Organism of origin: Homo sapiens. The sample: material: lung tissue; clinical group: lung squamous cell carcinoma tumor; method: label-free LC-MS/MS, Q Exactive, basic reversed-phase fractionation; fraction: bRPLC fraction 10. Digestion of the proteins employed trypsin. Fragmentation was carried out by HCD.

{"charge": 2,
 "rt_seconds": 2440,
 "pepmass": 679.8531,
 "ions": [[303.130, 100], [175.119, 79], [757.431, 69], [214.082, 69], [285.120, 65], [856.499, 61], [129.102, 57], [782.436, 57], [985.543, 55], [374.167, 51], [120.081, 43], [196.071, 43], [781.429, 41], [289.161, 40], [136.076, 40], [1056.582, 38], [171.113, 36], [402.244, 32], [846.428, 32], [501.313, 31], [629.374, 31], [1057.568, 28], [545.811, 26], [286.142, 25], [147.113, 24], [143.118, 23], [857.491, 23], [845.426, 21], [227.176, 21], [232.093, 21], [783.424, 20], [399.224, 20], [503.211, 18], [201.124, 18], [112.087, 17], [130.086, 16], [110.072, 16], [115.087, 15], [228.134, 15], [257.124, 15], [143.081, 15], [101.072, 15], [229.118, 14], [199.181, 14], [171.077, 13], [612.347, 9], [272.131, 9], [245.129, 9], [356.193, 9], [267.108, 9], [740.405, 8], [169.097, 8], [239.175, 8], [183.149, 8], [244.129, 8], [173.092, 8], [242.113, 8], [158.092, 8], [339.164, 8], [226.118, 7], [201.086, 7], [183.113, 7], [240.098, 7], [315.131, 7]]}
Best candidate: (+43.01)-STAAEVQQVLNR, probability 99%
Modified residues: carbamylation on the N-terminus
Explained intensity: 57%
Bonds covered: 10 of 11
Precursor neutral mass: 1357.692 Da
Order not shown by the fragments: S1-T2
Explained peaks: {"immonium Q": 101.072, "immonium R-NH3": 112.087, "internal AA-CO": 115.087, "internal AA": 143.081, "y1-NH3+": 158.092, "internal TA": 173.092, "y1+": 175.119, "internal AE": 201.086, "internal EV-CO": 201.124, "b2-H2O+": 214.082, "internal TAA-H2O": 226.118, "internal VQ": 228.134, "internal EV": 229.118, "b2+": 232.093, "internal TAA": 244.129, "internal QQ": 257.124, "b3-H2O+": 285.120, "y2+": 289.161, "b3+": 303.130, "internal VQQ": 356.193, "b4+": 374.167, "y3+": 402.244, "y4+": 501.313, "b5+": 503.211, "y5-NH3+": 612.347, "y5+": 629.374, "y6-NH3+": 740.405, "y6+": 757.431, "y7+": 856.499, "y8+": 985.543, "y9+": 1056.582}